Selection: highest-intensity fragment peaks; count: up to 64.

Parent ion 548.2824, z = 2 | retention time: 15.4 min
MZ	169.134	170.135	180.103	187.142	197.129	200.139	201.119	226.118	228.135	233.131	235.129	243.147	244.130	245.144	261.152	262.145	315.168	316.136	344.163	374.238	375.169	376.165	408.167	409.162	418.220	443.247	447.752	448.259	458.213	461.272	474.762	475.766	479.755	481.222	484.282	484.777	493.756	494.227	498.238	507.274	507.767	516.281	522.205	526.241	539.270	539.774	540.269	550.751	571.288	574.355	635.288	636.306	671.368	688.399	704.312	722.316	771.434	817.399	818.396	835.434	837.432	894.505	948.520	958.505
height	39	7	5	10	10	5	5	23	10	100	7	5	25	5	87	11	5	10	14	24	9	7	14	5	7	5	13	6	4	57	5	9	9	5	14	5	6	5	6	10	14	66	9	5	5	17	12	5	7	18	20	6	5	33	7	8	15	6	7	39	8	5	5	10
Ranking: {"M[+15.9949]LM[+15.9949]NLSINK": 0.70, "M[+15.9949]LM[+15.9949]NISINK": 0.25}
Neutral mass: 1094.550 Da
Peak identities under the best match: 197.129 b2-CH4SO; 200.139 int(NL-CO); 228.135 int(NL); 233.131 a2; 243.147 y2-H2O; 244.130 y2-NH3; 261.152 y2; 315.168 int(NLS); 344.163 b3-CH4SO; 374.238 y3; 375.169 int(LM[+15.9949]N); 408.167 b3; 418.220 y7²⁺; 461.272 y4; 474.762 y8²⁺; 516.281 parent-CH4SO²⁺; 522.205 b4; 539.270 parent-H2O²⁺; 571.288 b5-CH4SO; 574.355 y5; 635.288 b5; 671.368 y6-NH3; 688.399 y6; 704.312 b6-H2O; 722.316 b6; 771.434 y7-CH4SO; 817.399 b7-H2O; 835.434 y7; 948.520 y8

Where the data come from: The sample was prepared from Akkermansia muciniphila ATCC BAA-835. Whole-cell proteins separated by SDS-PAGE, in-gel reduced, alkylated and trypsin digested; nano-LC-MS/MS on nanoACQUITY UPLC with LTQ Orbitrap XL or Eksigent nanoLC-2D with LTQ XL. Sample conditions: strain: ATCC BAA-835; material: whole cells. Proteins were subjected to digestion with trypsin.